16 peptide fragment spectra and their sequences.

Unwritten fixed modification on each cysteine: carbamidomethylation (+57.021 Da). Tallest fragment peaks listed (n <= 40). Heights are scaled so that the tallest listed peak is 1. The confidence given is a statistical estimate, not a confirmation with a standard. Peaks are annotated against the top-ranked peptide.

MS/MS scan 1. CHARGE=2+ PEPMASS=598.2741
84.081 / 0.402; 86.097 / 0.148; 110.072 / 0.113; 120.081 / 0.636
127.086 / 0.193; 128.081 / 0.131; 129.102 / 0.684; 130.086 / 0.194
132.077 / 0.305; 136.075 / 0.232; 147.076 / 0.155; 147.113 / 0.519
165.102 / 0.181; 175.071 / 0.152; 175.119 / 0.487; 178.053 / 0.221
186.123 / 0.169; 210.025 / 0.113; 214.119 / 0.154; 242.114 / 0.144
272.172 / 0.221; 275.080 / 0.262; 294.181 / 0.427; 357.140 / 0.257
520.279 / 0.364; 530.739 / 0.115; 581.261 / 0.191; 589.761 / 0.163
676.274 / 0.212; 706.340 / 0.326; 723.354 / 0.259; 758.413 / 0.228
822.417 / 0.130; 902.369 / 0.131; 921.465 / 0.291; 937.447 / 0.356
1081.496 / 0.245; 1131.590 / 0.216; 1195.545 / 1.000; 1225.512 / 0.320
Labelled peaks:
84.081,immonium K-NH3
120.081,immonium F
129.102,y1-H2O
130.086,y1-NH3
147.113,y1
275.080,b2
294.181,y2
520.279,y4
589.761,p-NH3++
676.274,b6
706.340,y6
902.369,b8
921.465,y8
1081.496,y9
1195.545,p
Interpretation: NCSKGEPEFK
Est. probability: 99%
Matched intensity: 53%; Protein match: Amidophosphoribosyltransferase (ADE4, P04046); Neutral mass: 1194.534 Da

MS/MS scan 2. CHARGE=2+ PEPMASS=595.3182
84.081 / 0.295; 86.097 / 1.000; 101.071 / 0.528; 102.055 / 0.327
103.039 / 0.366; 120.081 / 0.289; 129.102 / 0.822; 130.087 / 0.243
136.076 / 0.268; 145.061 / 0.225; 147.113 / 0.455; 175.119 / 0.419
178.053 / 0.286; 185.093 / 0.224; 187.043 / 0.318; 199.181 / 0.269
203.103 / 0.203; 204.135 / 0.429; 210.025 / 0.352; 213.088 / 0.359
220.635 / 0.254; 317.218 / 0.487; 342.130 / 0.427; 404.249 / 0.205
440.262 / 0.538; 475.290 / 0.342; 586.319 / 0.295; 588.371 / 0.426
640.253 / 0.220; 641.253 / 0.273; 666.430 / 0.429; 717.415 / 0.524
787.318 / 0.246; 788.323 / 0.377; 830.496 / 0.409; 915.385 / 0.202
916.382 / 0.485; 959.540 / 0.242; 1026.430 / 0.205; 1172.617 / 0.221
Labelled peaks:
84.081,immonium K-NH3
86.097,immonium L/I
102.055,a1
129.102,y1-H2O
130.087,y1-NH3
147.113,y1
203.103,a2
213.088,b2-H2O
342.130,b3-H2O
404.249,y3
475.290,y4
586.319,p-H2O++
588.371,y5
717.415,y6
830.496,y7
959.540,y8
Interpretation: ETELELAKEK
Est. probability: 99%
Matched intensity: 45%; Protein match: UPF0674 endoplasmic reticulum membrane protein YNR021W (YNR021W, P53723); Neutral mass: 1188.622 Da

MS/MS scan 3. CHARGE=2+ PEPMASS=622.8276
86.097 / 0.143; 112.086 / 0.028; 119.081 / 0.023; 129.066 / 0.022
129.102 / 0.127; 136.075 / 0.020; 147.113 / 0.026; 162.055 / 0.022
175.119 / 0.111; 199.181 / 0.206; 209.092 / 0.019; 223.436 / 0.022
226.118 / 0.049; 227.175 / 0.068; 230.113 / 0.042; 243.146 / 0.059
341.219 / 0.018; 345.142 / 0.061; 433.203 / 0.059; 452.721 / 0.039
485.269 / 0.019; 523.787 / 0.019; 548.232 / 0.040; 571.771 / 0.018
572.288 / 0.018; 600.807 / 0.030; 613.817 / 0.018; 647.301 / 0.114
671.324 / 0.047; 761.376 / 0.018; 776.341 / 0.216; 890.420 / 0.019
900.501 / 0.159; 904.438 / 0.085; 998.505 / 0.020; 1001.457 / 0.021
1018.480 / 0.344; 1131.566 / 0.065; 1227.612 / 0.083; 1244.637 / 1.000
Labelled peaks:
86.097,immonium L/I
112.086,immonium R-NH3
175.119,y1
199.181,a2
227.175,b2
243.146,int(NK)
341.219,b3
433.203,y3
452.721,y7++
485.269,int(INKE)
548.232,y4
613.817,p-H2O++
647.301,y5
776.341,y6
904.438,y7
1001.457,y8-NH3
1018.480,y8
1131.566,y9
Interpretation: IINKEVDEER
Est. probability: 99%
Matched intensity: 47%; Protein match: Nucleolar protein NET1 (NET1, P47035); Neutral mass: 1243.641 Da

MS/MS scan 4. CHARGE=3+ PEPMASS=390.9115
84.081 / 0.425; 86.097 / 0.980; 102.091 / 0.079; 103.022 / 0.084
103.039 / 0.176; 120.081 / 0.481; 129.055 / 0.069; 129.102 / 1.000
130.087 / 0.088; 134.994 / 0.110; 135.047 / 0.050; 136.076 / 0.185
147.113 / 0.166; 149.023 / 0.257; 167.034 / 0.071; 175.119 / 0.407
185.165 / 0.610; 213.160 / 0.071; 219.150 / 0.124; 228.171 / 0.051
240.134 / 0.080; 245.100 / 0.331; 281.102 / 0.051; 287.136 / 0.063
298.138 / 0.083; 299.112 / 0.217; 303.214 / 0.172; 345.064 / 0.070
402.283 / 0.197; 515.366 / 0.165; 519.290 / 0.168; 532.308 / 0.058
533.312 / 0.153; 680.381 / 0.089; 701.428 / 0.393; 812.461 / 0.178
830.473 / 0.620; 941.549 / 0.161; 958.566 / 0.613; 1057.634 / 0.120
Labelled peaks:
84.081,immonium K-NH3
86.097,immonium L/I
175.119,y1
185.165,a2
213.160,b2
228.171,int(VK)
303.214,y2
402.283,y3
515.366,y4
701.428,y6
812.461,y7-H2O
830.473,y7
941.549,y8-NH3
958.566,y8
1057.634,y9
Interpretation: LVKEGELVKR
Est. probability: 99%
Matched intensity: 55%; Protein match: ATP synthase subunit alpha, mitochondrial (ATP1, P07251); Neutral mass: 1169.713 Da

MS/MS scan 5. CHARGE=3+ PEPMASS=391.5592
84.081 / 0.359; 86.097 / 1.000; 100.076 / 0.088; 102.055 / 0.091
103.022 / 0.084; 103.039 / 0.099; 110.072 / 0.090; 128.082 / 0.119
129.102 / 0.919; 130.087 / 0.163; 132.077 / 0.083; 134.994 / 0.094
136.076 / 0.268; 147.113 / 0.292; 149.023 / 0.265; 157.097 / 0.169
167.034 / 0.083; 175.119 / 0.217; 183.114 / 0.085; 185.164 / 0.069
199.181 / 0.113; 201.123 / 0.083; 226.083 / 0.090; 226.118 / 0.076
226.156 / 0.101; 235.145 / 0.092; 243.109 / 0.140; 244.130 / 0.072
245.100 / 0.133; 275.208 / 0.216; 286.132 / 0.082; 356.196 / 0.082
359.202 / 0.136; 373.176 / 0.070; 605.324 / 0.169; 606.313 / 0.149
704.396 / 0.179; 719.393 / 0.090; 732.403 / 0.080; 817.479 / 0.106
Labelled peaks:
84.081,immonium K-NH3
86.097,immonium L/I
102.055,immonium E
129.102,y1-H2O
130.087,y1-NH3
147.113,y1
226.118,int(VGS-H2O)
244.130,int(VGS)
356.196,b3
605.324,y6
704.396,y7
817.479,y8
Interpretation: INQLVGSKGEK
Est. probability: 90%
Matched intensity: 51%; Protein match: Inorganic phosphate transporter PHO86 (PHO86, P46956); Neutral mass: 1171.656 Da

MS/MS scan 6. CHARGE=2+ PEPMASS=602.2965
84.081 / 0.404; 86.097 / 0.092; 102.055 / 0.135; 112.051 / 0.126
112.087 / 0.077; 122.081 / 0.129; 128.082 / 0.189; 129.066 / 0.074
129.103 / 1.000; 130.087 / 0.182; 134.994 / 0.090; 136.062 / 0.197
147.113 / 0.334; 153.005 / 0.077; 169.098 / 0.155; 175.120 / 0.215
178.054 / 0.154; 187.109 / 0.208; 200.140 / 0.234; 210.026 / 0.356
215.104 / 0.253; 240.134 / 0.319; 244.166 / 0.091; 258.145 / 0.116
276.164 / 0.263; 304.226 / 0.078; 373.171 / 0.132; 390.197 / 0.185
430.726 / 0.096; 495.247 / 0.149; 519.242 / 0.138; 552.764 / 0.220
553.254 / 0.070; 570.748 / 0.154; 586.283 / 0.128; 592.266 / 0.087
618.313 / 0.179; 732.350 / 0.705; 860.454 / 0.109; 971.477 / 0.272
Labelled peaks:
84.081,immonium K-NH3
102.055,immonium E
129.103,y1-H2O
130.087,y1-NH3
147.113,y1
187.109,a2
215.104,b2
258.145,y2-H2O
373.171,y3-NH3
390.197,y3
430.726,y7++
495.247,y8++
519.242,y4
552.764,y9++
586.283,b5
618.313,y5
732.350,y6
860.454,y7
971.477,y8-H2O
Interpretation: VDEKNVENEK
Est. probability: 99%
Matched intensity: 61%; Protein match: Endopolyphosphatase (PPN1, Q04119); Neutral mass: 1202.578 Da

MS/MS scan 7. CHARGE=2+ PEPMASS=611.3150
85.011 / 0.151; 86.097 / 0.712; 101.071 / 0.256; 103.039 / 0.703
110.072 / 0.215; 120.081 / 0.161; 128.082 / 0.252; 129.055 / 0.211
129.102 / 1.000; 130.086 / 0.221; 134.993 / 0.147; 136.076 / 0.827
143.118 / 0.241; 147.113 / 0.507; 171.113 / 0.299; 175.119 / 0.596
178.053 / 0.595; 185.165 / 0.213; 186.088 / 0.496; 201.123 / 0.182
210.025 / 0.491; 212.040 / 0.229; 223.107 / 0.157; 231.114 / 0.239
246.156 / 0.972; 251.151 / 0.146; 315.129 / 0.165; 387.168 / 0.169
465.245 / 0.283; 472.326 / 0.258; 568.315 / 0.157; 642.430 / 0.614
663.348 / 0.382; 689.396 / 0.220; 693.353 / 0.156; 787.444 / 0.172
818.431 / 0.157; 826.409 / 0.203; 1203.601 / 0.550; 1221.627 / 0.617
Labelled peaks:
86.097,immonium L/I
101.071,a1
120.081,immonium F
175.119,y1
246.156,y2
387.168,b3-NH3
465.245,y8-NH3++
689.396,y6
818.431,y7
1221.627,p
Interpretation: QFQESLKDAR
Est. probability: 90%
Matched intensity: 29%; Protein match: Phosphatidylinositol 4,5-bisphosphate-binding protein SLM1 (SLM1, P40485); Neutral mass: 1220.615 Da

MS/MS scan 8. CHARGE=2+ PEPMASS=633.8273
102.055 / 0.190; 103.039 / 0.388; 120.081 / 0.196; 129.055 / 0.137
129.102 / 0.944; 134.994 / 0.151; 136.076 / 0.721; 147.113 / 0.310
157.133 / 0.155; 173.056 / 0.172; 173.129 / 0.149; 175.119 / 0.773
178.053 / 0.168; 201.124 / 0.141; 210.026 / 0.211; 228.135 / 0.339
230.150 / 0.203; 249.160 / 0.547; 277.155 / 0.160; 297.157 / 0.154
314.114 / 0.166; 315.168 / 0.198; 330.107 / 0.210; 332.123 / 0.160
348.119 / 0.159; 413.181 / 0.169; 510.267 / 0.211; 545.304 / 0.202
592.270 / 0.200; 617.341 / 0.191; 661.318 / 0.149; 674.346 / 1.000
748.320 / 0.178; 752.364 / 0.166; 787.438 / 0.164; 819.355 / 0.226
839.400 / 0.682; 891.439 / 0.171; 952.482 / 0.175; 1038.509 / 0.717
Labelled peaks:
120.081,immonium F
175.119,y1
228.135,b2
297.157,b3-H2O
315.168,b3
510.267,y4
752.364,y6
839.400,y7
952.482,y8
Interpretation: LNSLSNQSTFR
Est. probability: 99%
Matched intensity: 25%; Protein match: Protein PAM1 (PAM1, P37304); Neutral mass: 1265.640 Da

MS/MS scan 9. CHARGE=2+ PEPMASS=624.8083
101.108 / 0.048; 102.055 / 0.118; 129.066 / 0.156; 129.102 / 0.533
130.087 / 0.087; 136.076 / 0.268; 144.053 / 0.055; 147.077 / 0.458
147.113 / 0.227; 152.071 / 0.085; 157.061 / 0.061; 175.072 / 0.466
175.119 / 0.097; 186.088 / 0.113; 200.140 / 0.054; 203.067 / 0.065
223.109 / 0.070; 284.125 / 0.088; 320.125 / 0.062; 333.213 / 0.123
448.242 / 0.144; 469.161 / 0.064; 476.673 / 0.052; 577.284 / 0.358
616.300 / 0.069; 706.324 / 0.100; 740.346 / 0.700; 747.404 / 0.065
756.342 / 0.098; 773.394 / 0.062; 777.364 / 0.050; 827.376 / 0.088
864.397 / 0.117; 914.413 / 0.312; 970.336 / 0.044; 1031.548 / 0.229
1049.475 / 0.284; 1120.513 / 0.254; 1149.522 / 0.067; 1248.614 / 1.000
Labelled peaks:
101.108,a1
175.119,y1
200.140,b2
616.300,p-NH3++
706.324,y7
777.364,y8
864.397,y9
1049.475,y12
1120.513,y13
1248.614,p
Interpretation: KAGGASAGGWGSSR
Est. probability: 90%
Matched intensity: 28%; Protein match: ATP-dependent RNA helicase DED1 (DED1, P06634); Neutral mass: 1247.602 Da

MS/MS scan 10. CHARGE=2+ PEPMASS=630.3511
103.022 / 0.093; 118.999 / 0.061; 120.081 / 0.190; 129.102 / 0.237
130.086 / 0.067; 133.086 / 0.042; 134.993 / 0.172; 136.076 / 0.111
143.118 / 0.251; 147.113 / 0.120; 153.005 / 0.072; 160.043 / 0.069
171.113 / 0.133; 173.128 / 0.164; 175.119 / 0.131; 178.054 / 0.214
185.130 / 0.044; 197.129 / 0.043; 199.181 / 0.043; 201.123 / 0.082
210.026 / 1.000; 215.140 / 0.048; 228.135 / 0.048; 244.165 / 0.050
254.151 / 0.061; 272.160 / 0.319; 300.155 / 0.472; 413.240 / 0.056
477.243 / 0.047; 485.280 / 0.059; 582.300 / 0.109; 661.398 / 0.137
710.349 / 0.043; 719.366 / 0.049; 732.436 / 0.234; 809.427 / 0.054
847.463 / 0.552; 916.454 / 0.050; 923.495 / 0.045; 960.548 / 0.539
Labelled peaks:
129.102,y1-H2O
130.086,y1-NH3
147.113,y1
272.160,a3
300.155,b3
413.240,b4
661.398,y6
732.436,y7
847.463,y8
960.548,y9
Interpretation: (ac)-SGIIDASSALRK
Est. probability: 90%
Matched intensity: 43%; Protein match: Cell division control protein 11 (CDC11, P32458); Neutral mass: 1258.688 Da

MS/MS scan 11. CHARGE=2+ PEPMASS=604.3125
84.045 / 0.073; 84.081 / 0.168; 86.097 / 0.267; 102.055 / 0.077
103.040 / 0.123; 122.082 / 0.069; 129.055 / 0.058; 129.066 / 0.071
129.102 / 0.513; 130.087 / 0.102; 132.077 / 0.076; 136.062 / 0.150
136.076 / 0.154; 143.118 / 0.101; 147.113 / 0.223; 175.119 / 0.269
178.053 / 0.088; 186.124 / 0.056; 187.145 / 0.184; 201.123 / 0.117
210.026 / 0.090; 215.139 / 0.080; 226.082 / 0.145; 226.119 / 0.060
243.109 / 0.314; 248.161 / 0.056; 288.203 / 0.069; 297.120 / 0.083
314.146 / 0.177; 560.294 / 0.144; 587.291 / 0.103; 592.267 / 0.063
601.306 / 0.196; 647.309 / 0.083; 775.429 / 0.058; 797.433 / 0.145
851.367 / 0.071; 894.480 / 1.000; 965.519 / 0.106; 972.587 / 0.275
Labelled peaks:
84.045,immonium Q-NH3
175.119,y1
226.082,b2-NH3
243.109,b2
297.120,b3-NH3
314.146,b3
601.306,y5
797.433,y7
894.480,y8
965.519,y9
Interpretation: NQAPPVPQSNR
Est. probability: 99%
Matched intensity: 40%; Protein match: Serine/threonine-protein kinase PKH1 (PKH1, Q03407); Neutral mass: 1206.610 Da

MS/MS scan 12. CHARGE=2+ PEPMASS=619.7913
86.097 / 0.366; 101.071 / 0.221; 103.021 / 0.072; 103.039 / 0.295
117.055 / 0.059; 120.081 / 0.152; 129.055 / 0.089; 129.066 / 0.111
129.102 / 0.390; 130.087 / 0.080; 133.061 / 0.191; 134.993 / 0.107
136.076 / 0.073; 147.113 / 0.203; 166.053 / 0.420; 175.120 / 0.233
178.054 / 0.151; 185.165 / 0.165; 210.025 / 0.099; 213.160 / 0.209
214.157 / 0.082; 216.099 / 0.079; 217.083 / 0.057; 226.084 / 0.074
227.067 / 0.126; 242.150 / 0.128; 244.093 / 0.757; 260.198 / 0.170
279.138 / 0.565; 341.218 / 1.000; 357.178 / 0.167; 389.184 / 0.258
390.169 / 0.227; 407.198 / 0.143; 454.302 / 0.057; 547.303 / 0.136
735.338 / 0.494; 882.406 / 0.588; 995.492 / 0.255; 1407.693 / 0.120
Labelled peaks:
86.097,immonium L/I
101.071,immonium Q
120.081,immonium F
175.120,y1
216.099,a2
226.084,b2-H2O
227.067,b2-NH3
244.093,b2
357.178,b3
735.338,y7
882.406,y8
995.492,y9
Interpretation: DQLFGNTNSSR
Est. probability: 90%
Matched intensity: 38%; Protein match: DNA polymerase epsilon catalytic subunit A (POL2, P21951); Neutral mass: 1237.568 Da

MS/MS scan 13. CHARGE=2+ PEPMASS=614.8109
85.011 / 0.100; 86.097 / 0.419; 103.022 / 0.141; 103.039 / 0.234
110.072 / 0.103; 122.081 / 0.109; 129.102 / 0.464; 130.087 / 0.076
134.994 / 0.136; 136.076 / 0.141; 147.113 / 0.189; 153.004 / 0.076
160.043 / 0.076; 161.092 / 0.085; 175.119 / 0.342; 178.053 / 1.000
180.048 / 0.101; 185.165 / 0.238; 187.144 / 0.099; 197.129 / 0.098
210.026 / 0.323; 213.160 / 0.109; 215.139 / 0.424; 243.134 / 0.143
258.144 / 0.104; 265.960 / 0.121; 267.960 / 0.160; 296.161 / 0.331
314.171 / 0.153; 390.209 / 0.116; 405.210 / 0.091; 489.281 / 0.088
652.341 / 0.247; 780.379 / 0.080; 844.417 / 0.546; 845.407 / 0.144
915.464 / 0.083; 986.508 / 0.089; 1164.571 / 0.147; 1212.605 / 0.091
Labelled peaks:
86.097,immonium L/I
129.102,y1-H2O
130.087,y1-NH3
147.113,y1
215.139,a2
243.134,b2
296.161,b3-H2O
314.171,b3
405.210,y4
844.417,y8
Interpretation: EIAAPDNINGSK
Est. probability: 90%
Matched intensity: 36%; Protein match: Actin-regulating kinase PRK1 (PRK1, P40494); Neutral mass: 1227.607 Da

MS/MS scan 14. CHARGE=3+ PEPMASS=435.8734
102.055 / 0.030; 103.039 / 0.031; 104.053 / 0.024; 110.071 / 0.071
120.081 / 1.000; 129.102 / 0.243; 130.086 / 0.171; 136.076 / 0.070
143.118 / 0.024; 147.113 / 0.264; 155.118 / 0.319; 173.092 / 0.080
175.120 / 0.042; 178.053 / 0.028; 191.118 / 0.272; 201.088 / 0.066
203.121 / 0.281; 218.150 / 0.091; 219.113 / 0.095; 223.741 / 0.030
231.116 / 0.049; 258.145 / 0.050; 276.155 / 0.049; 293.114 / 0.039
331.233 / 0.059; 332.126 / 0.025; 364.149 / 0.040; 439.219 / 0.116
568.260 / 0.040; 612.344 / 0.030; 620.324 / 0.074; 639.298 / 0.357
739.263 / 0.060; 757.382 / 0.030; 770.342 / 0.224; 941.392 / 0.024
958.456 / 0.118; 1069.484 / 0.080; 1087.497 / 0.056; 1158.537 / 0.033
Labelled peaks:
102.055,immonium E
110.071,immonium H
120.081,immonium F
129.102,y1-H2O
130.086,y1-NH3
147.113,y1
173.092,int(AE-CO)
191.118,a2
201.088,int(AE)
218.150,y2
219.113,b2
258.145,y5-H2O++
331.233,y3
620.324,y6
757.382,y7
958.456,y10
1069.484,y11-H2O
1087.497,y11
1158.537,y12
Interpretation: FAEGSGHSSDLAK
Est. probability: 99%
Matched intensity: 60%; Protein match: Nitrosoguanidine resistance protein SNG1 (SNG1, P46950); Neutral mass: 1304.598 Da

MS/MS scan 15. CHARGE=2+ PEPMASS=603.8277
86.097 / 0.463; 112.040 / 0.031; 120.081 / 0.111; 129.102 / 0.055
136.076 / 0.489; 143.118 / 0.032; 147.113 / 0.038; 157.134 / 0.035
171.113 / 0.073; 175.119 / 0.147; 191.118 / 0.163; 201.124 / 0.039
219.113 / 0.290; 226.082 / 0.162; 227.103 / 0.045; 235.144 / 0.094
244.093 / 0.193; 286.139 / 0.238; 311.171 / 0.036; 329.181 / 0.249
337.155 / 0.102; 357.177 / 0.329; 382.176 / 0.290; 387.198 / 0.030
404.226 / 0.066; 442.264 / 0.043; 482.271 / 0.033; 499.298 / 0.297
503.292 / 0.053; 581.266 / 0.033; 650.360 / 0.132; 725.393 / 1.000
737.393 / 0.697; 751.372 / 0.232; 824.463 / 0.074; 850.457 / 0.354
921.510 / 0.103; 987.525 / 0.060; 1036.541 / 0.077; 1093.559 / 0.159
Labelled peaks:
86.097,immonium L/I
120.081,immonium F
143.118,a2
171.113,b2
175.119,y1
244.093,int(GDA)
286.139,b3
329.181,a4
357.177,b4
387.198,y3-NH3
404.226,y3
503.292,y4
650.360,y5
737.393,y6
921.510,y8
1036.541,y9
1093.559,y10
Interpretation: IGDAISFVTQR
Est. probability: 99%
Matched intensity: 44%; Protein match: ATP-dependent RNA helicase DBP8 (DBP8, P38719); Neutral mass: 1205.641 Da

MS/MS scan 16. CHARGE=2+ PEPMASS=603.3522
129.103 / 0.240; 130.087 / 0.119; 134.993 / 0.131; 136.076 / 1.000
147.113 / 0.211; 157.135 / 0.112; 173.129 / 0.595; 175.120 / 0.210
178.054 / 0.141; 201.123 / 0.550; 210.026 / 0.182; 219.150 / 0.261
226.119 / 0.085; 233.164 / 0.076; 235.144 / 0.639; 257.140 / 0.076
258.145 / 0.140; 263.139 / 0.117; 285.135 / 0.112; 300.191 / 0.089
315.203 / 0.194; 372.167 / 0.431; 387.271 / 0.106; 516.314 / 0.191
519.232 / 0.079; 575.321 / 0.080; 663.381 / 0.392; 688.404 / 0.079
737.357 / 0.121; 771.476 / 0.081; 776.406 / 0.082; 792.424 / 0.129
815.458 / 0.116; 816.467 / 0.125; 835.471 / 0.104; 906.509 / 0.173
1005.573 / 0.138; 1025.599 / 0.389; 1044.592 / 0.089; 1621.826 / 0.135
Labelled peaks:
129.103,y1-H2O
130.087,y1-NH3
147.113,y1
173.129,a2
201.123,b2
300.191,b3
315.203,y3
575.321,y5
688.404,y6
771.476,y7-CH4SO
835.471,y7
906.509,y8
1005.573,y9
Interpretation: TVVAFLIM(ox)PAK
Est. probability: 99%
Matched intensity: 32%; Protein match: Glycogen [starch] synthase isoform 1 (GSY1, P23337); Neutral mass: 1204.690 Da

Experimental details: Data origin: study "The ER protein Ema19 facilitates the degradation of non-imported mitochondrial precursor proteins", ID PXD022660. Species in the dataset: Chlamydomonas reinhardtii and Saccharomyces cerevisiae. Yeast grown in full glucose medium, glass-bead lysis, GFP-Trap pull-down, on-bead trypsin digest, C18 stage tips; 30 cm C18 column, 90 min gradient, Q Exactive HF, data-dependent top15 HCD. Proteolytic enzyme: trypsin. Which instrument? Q Exactive HF. Charge deconvolution was applied to those fragments whose charge was readable.